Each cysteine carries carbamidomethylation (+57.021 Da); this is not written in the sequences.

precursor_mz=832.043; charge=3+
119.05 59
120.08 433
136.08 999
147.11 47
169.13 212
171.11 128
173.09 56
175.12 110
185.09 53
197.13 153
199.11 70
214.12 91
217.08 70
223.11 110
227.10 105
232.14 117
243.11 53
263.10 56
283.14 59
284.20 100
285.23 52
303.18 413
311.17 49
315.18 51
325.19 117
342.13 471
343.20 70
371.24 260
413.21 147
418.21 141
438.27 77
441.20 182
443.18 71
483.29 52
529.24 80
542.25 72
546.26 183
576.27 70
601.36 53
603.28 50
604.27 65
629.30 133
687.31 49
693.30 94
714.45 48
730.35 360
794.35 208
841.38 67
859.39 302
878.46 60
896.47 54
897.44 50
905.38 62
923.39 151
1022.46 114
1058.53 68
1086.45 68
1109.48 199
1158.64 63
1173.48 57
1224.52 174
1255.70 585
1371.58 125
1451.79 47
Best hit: LGLATPEDVYFDSYETM[+15.9949]QDAGR (0.99)
Chemical formula: C108H160N26O40S
Theoretical neutral mass: 2493.1006 Da
Share of listed intensity explained: 62%
Ion assignments:
| m/z | ion |
|---|---|
| 120.08 | immonium F |
| 136.08 | immonium Y |
| 171.11 | b2 |
| 175.12 | y1 |
| 232.14 | y2 |
| 284.20 | b3 |
| 303.18 | y3 |
| 342.13 | internal PED |
| 343.20 | internal GLAT |
| 418.21 | y4 |
| 438.27 | b5-H2O |
| 441.20 | internal PEDV |
| 443.18 | internal TPED |
| 529.24 | y5-NH3 |
| 546.26 | y5 |
| 629.30 | y6-CH4SO |
| 693.30 | y6 |
| 730.35 | y7-CH4SO |
| 794.35 | y7 |
| 859.39 | y8-CH4SO |
| 878.46 | b9-H2O |
| 896.47 | b9 |
| 905.38 | y8-H2O |
| 923.39 | y8 |
| 1022.46 | y9-CH4SO |
| 1086.45 | y9 |
| 1173.48 | y10 |
| 1224.52 | y11-CH4SO |
| 1371.58 | y12-CH4SO |
Probable second peptide in the scan: NVPVPSEDILNQIVK (2+), giving y1 147.11, b2 214.12, b3 311.17, y5 601.36, y6 714.45, y10 1158.64

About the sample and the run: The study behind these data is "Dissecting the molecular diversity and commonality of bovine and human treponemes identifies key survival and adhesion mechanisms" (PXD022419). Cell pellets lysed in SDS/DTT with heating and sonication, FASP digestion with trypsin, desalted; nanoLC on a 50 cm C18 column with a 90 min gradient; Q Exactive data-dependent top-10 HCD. Sample details: material: cell pellet. Digestion enzyme: trypsin. The mass spectrometer used for acquisition was Q Exactive.